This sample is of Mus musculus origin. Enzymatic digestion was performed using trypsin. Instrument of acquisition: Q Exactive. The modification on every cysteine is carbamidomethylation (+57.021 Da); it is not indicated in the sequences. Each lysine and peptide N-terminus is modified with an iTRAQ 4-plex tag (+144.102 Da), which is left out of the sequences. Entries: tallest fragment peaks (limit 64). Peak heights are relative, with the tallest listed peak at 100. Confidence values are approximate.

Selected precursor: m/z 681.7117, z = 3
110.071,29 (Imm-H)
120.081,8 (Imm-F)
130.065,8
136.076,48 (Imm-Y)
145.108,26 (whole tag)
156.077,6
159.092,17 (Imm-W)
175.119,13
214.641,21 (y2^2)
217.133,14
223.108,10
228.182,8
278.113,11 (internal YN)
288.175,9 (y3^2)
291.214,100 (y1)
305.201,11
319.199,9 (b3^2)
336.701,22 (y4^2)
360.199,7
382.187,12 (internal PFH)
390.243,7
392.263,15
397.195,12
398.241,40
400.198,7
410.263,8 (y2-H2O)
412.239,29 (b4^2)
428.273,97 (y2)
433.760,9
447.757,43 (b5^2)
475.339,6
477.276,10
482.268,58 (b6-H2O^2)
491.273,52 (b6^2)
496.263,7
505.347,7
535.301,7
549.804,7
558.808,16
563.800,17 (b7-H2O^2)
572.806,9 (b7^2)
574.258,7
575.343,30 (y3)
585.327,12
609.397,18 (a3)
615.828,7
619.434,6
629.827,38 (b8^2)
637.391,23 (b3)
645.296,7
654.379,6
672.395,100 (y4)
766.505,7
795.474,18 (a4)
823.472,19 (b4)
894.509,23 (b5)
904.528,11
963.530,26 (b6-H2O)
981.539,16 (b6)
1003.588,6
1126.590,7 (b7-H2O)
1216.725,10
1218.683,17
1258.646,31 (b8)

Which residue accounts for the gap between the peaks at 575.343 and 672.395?
A gap of 97.052 fits proline (P), residue mass 97.053.

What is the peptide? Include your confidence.
KGYWASYNIPFHK
How sure: 99%

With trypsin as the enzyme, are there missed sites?
Uncut after K1; total 1.

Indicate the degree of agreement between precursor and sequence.
Theoretical m/z 681.7107; mass error +1.4 ppm.